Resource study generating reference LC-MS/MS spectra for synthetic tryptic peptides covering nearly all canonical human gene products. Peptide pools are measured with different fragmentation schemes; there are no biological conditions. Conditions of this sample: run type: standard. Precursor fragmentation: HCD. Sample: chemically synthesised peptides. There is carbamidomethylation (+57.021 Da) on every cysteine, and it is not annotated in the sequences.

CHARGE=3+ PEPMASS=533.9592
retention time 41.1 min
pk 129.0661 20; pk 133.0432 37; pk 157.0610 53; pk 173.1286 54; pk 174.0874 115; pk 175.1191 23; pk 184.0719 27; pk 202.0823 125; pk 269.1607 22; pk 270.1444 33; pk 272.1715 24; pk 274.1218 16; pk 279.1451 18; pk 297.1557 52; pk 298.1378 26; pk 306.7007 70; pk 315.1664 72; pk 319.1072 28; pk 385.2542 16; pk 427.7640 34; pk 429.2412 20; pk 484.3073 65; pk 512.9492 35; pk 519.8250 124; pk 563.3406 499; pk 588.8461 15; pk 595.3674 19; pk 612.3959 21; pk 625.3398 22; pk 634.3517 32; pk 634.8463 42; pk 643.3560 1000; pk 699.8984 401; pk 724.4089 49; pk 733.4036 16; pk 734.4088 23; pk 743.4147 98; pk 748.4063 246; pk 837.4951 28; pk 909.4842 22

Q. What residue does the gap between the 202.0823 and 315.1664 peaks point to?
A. The difference is 113.0841, which corresponds to leucine or isoleucine (L/I), residue mass 113.0841.

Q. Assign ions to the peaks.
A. y11(2+) (643.3560), y10(2+) (563.3406), y12(2+) (699.8984), b2 (202.0823), y9(2+) (519.8250), a2 (174.0874), y13(2+) (743.4147), b3 (315.1664), y5(2+) (306.7007), y8(2+) (484.3073), b3-H2O (297.1557), y6-NH3 (724.4089), y11-NH3(2+) (634.8463), imm C(cam) (133.0432), y7(2+) (427.7640), y11-H2O(2+) (634.3517), y7-NH3 (837.4951), internal CSA (319.1072), b2-H2O (184.0719), b3-NH3 (298.1378), y2 (272.1715), y1 (175.1191), y13-H2O(2+) (734.4088), y5 (612.3959), y11(3+) (429.2412), y5-NH3 (595.3674), internal LC (274.1218), y3 (385.2542)

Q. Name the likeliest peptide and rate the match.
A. NSLCSALLEARLPR
Assignment confidence: 99%
Lower-ranked matches: none close